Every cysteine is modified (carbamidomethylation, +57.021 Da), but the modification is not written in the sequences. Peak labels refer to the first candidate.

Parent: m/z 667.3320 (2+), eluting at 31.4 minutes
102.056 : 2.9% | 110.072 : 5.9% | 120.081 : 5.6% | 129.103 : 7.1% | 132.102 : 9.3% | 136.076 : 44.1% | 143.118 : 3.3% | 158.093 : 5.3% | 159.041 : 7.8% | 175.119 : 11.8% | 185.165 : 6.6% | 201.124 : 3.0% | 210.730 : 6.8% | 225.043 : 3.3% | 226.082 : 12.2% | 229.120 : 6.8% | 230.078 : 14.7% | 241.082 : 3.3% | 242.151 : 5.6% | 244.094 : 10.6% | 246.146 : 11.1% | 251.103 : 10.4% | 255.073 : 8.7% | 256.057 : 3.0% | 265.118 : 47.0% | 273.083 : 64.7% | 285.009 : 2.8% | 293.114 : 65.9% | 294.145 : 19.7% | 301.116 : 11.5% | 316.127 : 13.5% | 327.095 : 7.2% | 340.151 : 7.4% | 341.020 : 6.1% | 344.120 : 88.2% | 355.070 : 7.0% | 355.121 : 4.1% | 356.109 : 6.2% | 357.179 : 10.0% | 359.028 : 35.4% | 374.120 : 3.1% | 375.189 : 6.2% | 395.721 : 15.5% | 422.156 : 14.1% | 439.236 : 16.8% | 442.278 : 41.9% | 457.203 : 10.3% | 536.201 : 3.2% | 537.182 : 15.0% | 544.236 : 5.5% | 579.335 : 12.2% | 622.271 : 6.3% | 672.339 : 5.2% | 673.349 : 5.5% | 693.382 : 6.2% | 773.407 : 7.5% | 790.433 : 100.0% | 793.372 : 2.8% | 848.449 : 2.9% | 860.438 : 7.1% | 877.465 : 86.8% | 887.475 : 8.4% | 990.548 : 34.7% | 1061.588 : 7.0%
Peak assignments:
m/z 175.119: y1 +R
m/z 442.278: y4 +PVA
m/z 579.335: y5 +H
m/z 693.382: y6 +N
m/z 790.433: y7 +P
m/z 395.721: y7++
m/z 877.465: y8 +S
m/z 439.236: y8++
m/z 990.548: y9 +L
m/z 1061.588: y10 +A
m/z 159.041: b1 +(carb)-D
m/z 273.083: b2 +N
m/z 344.120: b3 +A
m/z 457.203: b4 +L
m/z 544.236: b5 +S
m/z 158.093: y1-NH3
m/z 773.407: y7-NH3
m/z 860.438: y8-NH3
m/z 255.073: b2-H2O
m/z 256.057: b2-NH3
m/z 327.095: b3-NH3
m/z 316.127: a3
m/z 201.124: int(LS)
m/z 110.072: imm. H
Peptide call: (carb)-DNALSPNHPVAR - medium

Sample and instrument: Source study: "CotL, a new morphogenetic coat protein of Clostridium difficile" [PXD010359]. Origin (species): Clostridioides difficile 630. The sample: strain: 630; material: spores; extract: total spore proteins, urea 8 M. Protein digestion was performed with trypsin. MS instrument: Q Exactive HF | fragmentation: HCD.